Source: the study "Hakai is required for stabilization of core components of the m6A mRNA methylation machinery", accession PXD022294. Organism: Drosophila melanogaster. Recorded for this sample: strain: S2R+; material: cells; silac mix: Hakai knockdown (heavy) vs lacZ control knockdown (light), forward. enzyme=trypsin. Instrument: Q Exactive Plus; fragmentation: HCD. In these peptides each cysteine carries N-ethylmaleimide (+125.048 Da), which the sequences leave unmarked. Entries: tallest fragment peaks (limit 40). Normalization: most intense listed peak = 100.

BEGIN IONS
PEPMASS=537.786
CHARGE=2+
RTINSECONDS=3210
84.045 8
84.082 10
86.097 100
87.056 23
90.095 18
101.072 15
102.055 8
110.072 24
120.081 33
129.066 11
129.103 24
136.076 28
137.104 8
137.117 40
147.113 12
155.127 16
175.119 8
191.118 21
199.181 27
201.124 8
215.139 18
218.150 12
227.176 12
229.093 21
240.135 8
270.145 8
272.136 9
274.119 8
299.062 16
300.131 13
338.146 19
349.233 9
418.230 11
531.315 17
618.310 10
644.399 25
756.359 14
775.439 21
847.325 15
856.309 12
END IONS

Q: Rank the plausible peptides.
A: GGNAMIIAEAK, secure

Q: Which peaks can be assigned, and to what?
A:
ion	m/z
y1 +K	147.113
y2 +A	218.150
y4 +AE	418.230
y5 +I	531.315
y6 +I	644.399
y7 +M	775.439
b3 +GGN	229.093
b4 +A	300.131
y1-H2O	129.103
y2-NH3	201.124
a2	87.056
a4	272.136
imm. E-H2O	84.045
imm. K-NH3	84.082
imm. L/I	86.097
imm. E	102.055

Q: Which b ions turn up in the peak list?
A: b3 and b4.

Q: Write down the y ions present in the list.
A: y1, y2, y4, y5, y6 and y7.

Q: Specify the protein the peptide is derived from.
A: T-complex protein 1 subunit epsilon (CCT5, Q7KKI0), residues 390 to 400; it is shared, with other genes numbering 1.

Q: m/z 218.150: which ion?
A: m/z 218.150 is y2: the last 2 residues (AK), charge 1+.